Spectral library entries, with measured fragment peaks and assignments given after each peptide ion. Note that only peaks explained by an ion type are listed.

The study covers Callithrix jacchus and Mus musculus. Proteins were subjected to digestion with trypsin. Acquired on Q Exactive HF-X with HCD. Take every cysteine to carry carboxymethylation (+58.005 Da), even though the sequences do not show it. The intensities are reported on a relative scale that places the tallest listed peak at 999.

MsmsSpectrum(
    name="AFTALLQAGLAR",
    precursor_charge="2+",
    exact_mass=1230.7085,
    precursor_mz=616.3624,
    x=[1013.620,912.571,841.531,728.442,599.365,487.299,486.273,416.261,391.191,373.186,355.234,320.160,302.150,242.149,227.175,219.112,214.155,199.180,191.118,185.129,175.119,173.092,129.066,120.081,101.071,86.097],
    rel=[35,41,74,127,43,62,27,40,28,61,107,37,68,114,83,74,53,170,81,31,130,36,44,360,97,999],
    ann=["y10","y9","y8","y7","b6-H2O","y5","b5-H2O","y4","b4","b4-H2O","int. LLQ","b3","b3-H2O","int. LQ","int. LL","b2","int. LQ-CO","int. LL-CO","a2","int. AL","y1","int. TA","int. AG","imm F","imm Q","imm L/I"]
)
Confidence: very strong

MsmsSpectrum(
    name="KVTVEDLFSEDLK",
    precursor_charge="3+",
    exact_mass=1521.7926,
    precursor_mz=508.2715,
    x=[785.440,738.368,672.358,591.297,504.268,375.223,332.109,260.197,147.113,130.086,129.102,120.081],
    rel=[57,155,180,272,62,83,112,165,254,129,325,999],
    ann=["b7","y6","b6","y5","y4","y3","int. SED","y2","y1","y1-NH3","y1-H2O","imm F"]
)
Confidence: very strong

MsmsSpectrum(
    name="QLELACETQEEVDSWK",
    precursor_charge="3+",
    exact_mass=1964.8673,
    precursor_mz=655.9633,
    x=[1003.441,892.402,874.396,845.367,827.356,763.358,698.319,634.318,555.312,538.292,537.303,535.250,484.274,467.245,466.266,420.223,371.192,354.166,333.193,242.151,225.122,214.156,159.091,147.113],
    rel=[389,999,263,268,305,764,276,593,339,353,407,751,208,328,280,710,313,457,387,405,377,243,614,666],
    ann=["y8-NH3","y7","y7-H2O","b7","b7-H2O","y6","b6-H2O","y5","b5","b5-NH3","b5-H2O","y4","b4","b4-NH3","b4-H2O","y3","b3","b3-NH3","y2","b2","b2-NH3","a2","imm W","y1"]
)
Confidence: very strong

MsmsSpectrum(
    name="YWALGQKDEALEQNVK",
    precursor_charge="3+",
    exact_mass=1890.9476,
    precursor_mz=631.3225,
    x=[1173.602,1045.505,930.498,772.406,771.910,736.386,730.412,617.326,421.187,360.228,350.150,322.154,242.150,159.091,147.113,136.076],
    rel=[85,194,79,112,82,77,84,138,119,70,373,489,80,288,385,999],
    ann=["y10","y9","y8","y14²⁺ M+1","y14²⁺","y13²⁺","y6","y5","b3","y3","b2","a2","int. ALG","imm W","y1","imm Y"]
)
Confidence: very strong